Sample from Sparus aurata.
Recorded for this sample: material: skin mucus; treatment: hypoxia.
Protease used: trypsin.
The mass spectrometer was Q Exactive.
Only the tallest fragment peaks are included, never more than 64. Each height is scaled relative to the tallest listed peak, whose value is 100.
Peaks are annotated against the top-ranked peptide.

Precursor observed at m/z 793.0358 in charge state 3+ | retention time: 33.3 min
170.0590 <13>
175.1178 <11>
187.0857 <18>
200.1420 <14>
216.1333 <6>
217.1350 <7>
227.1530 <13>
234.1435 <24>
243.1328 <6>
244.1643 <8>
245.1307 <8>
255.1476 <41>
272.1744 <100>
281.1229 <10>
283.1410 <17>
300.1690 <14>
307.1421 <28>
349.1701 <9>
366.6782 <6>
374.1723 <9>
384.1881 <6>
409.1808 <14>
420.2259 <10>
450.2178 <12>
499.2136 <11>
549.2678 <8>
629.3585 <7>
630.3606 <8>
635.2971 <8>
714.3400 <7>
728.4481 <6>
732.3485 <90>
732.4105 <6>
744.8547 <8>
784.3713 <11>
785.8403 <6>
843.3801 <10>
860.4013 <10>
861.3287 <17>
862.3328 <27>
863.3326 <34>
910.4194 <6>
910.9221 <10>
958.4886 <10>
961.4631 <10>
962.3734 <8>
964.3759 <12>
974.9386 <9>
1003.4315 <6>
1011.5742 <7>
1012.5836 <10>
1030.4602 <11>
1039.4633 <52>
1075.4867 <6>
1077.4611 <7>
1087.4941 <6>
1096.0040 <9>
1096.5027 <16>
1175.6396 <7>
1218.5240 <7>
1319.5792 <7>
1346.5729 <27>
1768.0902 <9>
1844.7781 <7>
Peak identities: 272.1744 -> a2; 732.3485 -> y7; 1039.4633 -> y18++; 234.1435 -> y2; 283.1410 -> int QPG; 1096.5027 -> y19++ isotope; 300.1690 -> b2; 450.2178 -> y4; 1030.4602 -> y18-H2O++; 499.2136 -> int PGQTD; 910.9221 -> y16++ isotope; 860.4013 -> y8; 843.3801 -> y8-NH3; 349.1701 -> y3; 1096.0040 -> y19++; 974.9386 -> y17++; 744.8547 -> y13++; 635.2971 -> y6; 714.3400 -> y7-H2O; 384.1881 -> int TQPG; 910.4194 -> y16++; 243.1328 -> int IE; 1075.4867 -> y10; 1087.4941 -> y19-NH3++; 366.6782 -> y7++; 216.1333 -> y2-H2O
Top hit: WIEETTERQENTQPGQTDSK
Assignment confidence: confident
Other contenders: none
Mods: none; Molecular formula: C98H153N29O40; Calculated mass: 2376.0830 Da; Mass error: +1.1 ppm; Intensity explained: 50%; Bond coverage: 12 of 19; Taxon: Sparus aurata; Stretches of unproven order: T5-E7, R8-E10, N11-T12, G15-Q16, S19-K20